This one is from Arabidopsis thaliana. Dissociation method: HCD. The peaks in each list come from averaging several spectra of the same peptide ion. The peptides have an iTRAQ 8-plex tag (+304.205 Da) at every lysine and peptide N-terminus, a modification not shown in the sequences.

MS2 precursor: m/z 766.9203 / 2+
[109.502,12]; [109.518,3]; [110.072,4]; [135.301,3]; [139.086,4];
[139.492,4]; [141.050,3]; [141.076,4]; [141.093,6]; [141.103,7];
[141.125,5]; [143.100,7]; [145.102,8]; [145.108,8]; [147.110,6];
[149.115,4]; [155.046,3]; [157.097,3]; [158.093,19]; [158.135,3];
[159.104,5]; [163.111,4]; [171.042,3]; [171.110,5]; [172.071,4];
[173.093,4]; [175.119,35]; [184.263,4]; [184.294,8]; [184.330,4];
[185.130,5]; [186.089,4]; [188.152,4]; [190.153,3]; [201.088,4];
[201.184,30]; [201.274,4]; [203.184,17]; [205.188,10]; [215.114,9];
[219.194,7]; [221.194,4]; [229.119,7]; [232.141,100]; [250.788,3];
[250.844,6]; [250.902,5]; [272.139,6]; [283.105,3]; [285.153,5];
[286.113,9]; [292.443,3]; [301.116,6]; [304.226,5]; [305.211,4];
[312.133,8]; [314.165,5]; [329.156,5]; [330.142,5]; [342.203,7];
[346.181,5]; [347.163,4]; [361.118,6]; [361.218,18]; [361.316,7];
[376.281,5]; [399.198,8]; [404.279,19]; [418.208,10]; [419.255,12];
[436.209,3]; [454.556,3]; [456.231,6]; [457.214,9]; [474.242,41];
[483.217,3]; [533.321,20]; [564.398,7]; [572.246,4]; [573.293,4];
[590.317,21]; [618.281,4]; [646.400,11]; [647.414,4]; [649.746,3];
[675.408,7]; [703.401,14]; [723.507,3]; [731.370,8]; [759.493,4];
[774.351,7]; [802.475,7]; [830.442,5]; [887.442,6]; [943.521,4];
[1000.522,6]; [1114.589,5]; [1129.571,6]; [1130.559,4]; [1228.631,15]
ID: NGNLVLAEADGR, 0.99
Mods: only the fixed ones | Formula: C57[13C]7H109N20[15N]O22 | Monoisotopic mass: 1531.8261 Da | Backbone bonds with an ion: 9 of 11 | Protein's organism: Arabidopsis thaliana | Order not shown by the fragments: G2-N3, A7-E8
Peak annotations:
  158.093 y(1)-NH3
  175.119 y(1)
  215.114 y(2)-NH3
  232.141 y(2)
  285.153 int. GNL
  305.211 whole tag
  329.156 y(3)-H2O
  330.142 y(3)-NH3
  347.163 y(3)
  418.208 y(4)
  419.255 b(1)
  573.293 b(3)-NH3
  590.317 b(3)
  618.281 y(6)
  675.408 a(4)
  703.401 b(4)
  731.370 y(7)
  802.475 b(5)
  830.442 y(8)
  943.521 y(9)
  1114.589 y(11)